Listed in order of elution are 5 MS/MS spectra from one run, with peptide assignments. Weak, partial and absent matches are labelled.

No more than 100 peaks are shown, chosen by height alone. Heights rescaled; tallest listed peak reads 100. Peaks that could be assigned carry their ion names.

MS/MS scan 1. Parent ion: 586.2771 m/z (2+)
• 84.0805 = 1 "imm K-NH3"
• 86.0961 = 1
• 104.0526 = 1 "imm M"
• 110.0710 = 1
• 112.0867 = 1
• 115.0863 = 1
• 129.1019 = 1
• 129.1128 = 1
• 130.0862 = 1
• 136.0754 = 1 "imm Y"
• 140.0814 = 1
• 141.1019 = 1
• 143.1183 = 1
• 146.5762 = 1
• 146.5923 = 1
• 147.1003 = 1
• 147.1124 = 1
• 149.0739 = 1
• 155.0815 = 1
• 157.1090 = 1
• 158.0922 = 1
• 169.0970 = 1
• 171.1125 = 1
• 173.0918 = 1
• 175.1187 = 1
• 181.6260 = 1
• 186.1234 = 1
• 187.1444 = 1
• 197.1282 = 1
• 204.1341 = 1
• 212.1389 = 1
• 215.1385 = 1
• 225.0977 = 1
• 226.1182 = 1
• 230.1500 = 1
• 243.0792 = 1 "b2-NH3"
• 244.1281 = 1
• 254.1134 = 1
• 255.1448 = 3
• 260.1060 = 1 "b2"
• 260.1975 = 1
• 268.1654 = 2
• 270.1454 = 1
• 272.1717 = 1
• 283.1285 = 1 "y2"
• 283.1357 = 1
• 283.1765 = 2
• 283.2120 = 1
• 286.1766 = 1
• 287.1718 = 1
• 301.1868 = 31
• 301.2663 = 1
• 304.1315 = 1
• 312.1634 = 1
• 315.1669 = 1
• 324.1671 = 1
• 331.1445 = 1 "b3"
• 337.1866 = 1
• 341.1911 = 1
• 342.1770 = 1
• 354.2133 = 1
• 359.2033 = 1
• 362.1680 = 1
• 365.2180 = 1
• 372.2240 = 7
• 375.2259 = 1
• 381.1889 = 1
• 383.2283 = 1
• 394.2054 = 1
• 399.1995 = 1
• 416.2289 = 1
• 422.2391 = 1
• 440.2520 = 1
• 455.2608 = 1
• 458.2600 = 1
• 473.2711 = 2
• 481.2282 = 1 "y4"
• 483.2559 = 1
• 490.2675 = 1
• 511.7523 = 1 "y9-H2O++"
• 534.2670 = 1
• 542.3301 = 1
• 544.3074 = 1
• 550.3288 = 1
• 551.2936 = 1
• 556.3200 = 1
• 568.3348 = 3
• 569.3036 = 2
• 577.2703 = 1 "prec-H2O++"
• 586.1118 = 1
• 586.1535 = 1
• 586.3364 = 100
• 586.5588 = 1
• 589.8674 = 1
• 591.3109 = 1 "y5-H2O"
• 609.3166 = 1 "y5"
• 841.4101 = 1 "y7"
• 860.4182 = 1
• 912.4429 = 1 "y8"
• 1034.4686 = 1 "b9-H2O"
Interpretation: MQAMTKPTYT
Estimated confidence: tentative
Runners-up: none found
Observed mass: 1170.540 Da

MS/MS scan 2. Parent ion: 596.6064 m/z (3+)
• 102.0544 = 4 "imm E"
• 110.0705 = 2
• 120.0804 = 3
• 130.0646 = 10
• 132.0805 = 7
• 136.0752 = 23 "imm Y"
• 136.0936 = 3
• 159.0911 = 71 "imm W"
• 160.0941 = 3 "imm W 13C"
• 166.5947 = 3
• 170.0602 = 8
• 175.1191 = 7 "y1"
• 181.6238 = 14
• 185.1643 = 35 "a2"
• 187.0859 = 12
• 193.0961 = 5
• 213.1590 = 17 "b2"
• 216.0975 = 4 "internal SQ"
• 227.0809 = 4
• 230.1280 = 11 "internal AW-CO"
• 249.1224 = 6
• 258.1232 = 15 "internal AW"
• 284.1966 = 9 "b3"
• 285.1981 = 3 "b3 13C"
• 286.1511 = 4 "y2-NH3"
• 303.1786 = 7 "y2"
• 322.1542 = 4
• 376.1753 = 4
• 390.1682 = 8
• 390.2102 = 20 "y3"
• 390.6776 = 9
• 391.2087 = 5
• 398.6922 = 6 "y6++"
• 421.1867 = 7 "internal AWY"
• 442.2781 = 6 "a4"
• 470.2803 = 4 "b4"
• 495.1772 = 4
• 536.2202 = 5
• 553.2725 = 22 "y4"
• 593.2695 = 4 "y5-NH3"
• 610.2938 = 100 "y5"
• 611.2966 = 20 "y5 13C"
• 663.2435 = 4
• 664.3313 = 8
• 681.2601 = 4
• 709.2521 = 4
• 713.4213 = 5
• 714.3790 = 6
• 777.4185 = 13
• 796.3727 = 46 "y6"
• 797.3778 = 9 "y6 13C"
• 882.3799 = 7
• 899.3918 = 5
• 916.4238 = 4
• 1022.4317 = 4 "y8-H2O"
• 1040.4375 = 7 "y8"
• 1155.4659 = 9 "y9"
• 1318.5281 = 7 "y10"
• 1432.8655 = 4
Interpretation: VIAWYDN[+0.9840]EWGYSQR
Estimated confidence: firm
Runners-up: none found
Formula: C83H110N20O25; Theoretical neutral mass: 1786.7951 Da; Share of listed intensity explained: 73%; Backbone bonds with an ion: 11 of 13; Observed mass: 1786.797 Da; Order taken from the database: V1-I2, N7-E8

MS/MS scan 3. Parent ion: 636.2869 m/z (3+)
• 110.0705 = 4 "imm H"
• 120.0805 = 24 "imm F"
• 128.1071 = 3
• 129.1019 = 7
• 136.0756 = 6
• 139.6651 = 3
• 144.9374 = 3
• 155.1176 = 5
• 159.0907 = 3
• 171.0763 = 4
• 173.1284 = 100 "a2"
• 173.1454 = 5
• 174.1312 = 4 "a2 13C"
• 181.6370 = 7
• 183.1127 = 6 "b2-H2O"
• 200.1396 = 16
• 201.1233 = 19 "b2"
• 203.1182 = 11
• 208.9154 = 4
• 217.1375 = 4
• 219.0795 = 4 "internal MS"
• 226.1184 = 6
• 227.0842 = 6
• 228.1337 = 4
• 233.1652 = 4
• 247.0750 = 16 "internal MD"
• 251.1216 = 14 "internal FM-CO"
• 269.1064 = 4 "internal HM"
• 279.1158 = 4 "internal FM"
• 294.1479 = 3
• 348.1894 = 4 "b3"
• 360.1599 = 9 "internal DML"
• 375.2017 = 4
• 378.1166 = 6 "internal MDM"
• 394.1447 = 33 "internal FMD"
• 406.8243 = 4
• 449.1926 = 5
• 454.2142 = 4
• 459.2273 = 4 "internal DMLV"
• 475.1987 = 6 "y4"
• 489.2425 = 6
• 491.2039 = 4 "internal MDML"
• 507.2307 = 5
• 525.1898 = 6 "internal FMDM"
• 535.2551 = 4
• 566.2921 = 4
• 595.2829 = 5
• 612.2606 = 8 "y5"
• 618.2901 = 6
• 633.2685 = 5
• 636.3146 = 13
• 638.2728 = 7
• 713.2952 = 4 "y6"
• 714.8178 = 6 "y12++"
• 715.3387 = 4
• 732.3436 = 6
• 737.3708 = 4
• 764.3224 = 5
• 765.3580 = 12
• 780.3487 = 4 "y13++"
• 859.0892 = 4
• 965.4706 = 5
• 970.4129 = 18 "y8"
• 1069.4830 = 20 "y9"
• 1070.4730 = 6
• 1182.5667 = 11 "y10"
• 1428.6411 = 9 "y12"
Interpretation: TVFMDMLVEQTHHMST
Estimated confidence: firm
Runners-up: none found
Formula: C81H127N21O26S3; Theoretical neutral mass: 1905.8423 Da; Share of listed intensity explained: 62%; Backbone bonds with an ion: 9 of 15; Observed mass: 1905.839 Da; Order taken from the database: T1-V2, D5-M6, E9-Q10, H13-T16

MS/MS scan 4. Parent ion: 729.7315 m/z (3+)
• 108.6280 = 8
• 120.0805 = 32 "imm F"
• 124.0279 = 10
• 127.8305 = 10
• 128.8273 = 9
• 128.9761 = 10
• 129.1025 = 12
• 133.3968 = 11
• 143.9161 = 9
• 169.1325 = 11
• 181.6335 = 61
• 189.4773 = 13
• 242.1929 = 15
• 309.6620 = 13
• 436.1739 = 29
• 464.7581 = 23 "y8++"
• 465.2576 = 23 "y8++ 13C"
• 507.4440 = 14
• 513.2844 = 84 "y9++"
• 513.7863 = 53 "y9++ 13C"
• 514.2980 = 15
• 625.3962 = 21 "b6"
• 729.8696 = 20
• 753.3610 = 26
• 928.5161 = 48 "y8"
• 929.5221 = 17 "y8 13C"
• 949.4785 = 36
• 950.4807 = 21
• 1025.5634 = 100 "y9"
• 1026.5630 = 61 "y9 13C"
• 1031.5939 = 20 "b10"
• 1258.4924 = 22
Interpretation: KIQVGVFSATMPPEALEITR
Estimated confidence: tentative
Runners-up: none found
Observed mass: 2186.173 Da

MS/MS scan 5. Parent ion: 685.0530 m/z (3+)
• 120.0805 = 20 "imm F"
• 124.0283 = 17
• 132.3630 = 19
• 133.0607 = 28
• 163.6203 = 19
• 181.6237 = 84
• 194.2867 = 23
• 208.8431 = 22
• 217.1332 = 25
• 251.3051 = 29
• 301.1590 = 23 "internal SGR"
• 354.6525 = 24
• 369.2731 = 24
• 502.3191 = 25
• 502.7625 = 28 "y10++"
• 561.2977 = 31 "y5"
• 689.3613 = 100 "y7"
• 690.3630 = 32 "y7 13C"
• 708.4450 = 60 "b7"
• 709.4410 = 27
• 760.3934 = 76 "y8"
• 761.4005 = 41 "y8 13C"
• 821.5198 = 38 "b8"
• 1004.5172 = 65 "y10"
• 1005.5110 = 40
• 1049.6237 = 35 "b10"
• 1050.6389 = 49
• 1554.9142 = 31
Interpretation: KPAVVNVIIDPFAGAESGRL
Estimated confidence: good
Runners-up: none found
Formula: C93H153N25O27; Theoretical neutral mass: 2052.1368 Da; Share of listed intensity explained: 53%; Backbone bonds with an ion: 6 of 19; Observed mass: 2052.137 Da; Order taken from the database: K1-V7, I9-D10, P11-F12, G14-A15, E16-L20

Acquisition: Material from Arabidopsis thaliana was analysed. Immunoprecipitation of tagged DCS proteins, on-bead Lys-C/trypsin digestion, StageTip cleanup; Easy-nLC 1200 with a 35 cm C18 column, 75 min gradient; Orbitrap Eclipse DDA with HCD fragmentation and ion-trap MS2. Conditions of this sample: genotype: DCS3 overexpression (HA tag); treatment: immunoprecipitation bait DCS3 (HA tag). The digestion used trypsin. These are HCD spectra.